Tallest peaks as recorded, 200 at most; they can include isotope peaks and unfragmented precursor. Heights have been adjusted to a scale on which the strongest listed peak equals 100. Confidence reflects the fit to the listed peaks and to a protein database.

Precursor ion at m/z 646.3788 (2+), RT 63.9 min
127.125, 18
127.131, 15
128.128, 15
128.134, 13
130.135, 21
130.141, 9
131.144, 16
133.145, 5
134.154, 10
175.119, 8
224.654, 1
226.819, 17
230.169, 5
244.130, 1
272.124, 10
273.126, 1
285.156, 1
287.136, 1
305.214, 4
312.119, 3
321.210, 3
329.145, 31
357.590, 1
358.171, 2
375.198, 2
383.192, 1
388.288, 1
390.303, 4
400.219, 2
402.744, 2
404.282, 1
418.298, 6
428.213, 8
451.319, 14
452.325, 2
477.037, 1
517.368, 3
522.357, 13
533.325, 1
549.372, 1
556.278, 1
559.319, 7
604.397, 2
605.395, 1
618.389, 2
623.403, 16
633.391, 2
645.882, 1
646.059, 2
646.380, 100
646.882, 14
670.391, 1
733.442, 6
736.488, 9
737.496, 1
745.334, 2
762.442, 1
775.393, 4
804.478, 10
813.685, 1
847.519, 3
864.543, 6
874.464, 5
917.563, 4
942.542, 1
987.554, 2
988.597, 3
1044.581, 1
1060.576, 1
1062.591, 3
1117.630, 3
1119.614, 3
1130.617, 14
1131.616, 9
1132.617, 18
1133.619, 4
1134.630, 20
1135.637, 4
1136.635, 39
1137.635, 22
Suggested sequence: [TMTpro]-LVSEALAER
Estimated confidence: confident
Chemical formula: C50[13C]7H99N13[15N]2O18
Theoretical neutral mass: 1290.7468 Da
Precursor error: -2.9 ppm
Intensity explained: 50%
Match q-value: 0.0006
Neutral mass: 1290.743 Da
Annotated peaks:
- tag reporter, 127.125
- tag reporter, 127.131
- tag reporter, 128.128
- tag reporter, 128.134
- tag reporter, 130.135
- tag reporter, 130.141
- tag reporter, 131.144
- tag reporter, 133.145
- tag reporter, 134.154
- y1, 175.119
- y2-NH3, 287.136
- intact tag, 305.214
- y3-NH3, 358.171
- y3, 375.198
- a1, 390.303
- b1, 418.298
- b2, 517.368
- y5, 559.319
- b3, 604.397
- b3 13C, 605.395
- prec++, 646.380
- prec++ 13C, 646.882
- b4, 733.442
- y7, 775.393
- b5, 804.478
- y8, 874.464
- b6, 917.563
- b7, 988.597

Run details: Protease for the digest: trypsin. Acquisition was done on Orbitrap Fusion Lumos.